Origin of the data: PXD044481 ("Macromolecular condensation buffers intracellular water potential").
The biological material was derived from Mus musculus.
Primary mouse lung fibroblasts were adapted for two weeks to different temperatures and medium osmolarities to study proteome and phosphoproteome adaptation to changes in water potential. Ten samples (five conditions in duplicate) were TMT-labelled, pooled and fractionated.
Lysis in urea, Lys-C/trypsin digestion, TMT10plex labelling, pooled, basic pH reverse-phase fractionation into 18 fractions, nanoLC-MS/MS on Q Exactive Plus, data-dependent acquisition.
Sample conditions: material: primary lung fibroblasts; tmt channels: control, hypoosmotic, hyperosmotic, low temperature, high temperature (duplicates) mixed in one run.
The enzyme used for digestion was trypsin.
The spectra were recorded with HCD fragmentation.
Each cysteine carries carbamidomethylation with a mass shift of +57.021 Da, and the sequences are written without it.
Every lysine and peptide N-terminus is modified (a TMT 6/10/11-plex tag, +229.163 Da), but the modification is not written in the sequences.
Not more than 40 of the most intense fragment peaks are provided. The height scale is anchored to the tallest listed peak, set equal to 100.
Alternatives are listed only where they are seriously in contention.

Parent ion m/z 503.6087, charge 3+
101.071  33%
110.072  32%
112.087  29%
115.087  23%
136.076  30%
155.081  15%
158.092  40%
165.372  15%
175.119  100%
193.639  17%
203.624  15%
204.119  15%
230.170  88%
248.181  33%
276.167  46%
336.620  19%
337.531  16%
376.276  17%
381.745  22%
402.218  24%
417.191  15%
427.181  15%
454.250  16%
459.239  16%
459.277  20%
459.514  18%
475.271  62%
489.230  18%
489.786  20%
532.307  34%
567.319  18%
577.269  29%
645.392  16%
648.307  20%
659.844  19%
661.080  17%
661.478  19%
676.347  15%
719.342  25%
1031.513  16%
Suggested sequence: RYLQAASNNSR
Posterior probability: 0.99
PTMs: only the fixed ones | Monoisotopic mass: 1507.8058 Da | Precursor neutral mass: 1507.804 Da | Stretches of unproven order: Y2-Q4, S7-N8, N9-S10
Peak annotations:
101.071  33% "immonium Q"
110.072  32% "unknown"
112.087  29% "immonium R-NH3"
115.087  23% "unknown"
136.076  30% "immonium Y"
155.081  15% "unknown"
158.092  40% "y1-NH3"
165.372  15% "unknown"
175.119  100% "y1"
193.639  17% "b1++"
203.624  15% "unknown"
204.119  15% "unknown"
230.170  88% "tag ion"
248.181  33% "unknown"
276.167  46% "unknown"
336.620  19% "unknown"
337.531  16% "unknown"
376.276  17% "unknown"
381.745  22% "unknown"
402.218  24% "unknown"
417.191  15% "unknown"
427.181  15% "unknown"
454.250  16% "unknown"
459.239  16% "unknown"
459.277  20% "unknown"
459.514  18% "unknown"
475.271  62% "unknown"
489.230  18% "unknown"
489.786  20% "unknown"
532.307  34% "b2-NH3"
567.319  18% "b8++"
577.269  29% "y5"
645.392  16% "b3-NH3"
648.307  20% "y6"
659.844  19% "unknown"
661.080  17% "unknown"
661.478  19% "unknown"
676.347  15% "unknown"
719.342  25% "y7"
1031.513  16% "unknown"